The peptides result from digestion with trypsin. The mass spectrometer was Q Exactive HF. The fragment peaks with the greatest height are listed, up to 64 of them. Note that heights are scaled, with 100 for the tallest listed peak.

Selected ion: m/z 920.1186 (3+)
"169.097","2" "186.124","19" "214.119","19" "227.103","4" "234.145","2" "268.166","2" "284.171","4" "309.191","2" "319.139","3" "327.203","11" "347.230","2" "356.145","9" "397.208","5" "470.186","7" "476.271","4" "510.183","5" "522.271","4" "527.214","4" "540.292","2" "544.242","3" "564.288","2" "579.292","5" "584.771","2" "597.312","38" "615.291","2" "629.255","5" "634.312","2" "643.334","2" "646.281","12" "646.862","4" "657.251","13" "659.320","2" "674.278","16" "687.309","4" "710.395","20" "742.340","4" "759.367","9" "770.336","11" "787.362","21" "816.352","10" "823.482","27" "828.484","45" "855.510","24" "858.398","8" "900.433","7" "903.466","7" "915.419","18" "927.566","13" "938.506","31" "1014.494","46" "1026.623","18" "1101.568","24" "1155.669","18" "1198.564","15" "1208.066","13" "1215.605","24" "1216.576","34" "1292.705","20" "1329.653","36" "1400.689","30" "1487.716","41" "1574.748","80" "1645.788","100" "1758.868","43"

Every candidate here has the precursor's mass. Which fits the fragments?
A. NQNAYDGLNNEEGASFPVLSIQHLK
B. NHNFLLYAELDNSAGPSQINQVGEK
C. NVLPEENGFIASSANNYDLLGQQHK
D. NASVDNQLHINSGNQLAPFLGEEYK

C fits best.

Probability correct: 99%
Peaks accounted for:
m/z 186.124: a2
m/z 214.119: b2
m/z 227.103: int(PE)
m/z 284.171: y2
m/z 309.191: b3-H2O
m/z 319.139: int(NGF)
m/z 327.203: b3
m/z 356.145: int(PEE)
m/z 470.186: int(PEEN)
m/z 540.292: y4
m/z 597.312: y5
m/z 674.278: int(PEENGF)
m/z 710.395: y6
m/z 823.482: y7
m/z 938.506: y8
m/z 1101.568: y9
m/z 1208.066: y22-NH3(2+)
m/z 1215.605: y10
m/z 1216.576: y22(2+)
m/z 1329.653: y11
m/z 1400.689: y12
m/z 1487.716: y13
m/z 1574.748: y14
m/z 1645.788: y15
m/z 1758.868: y16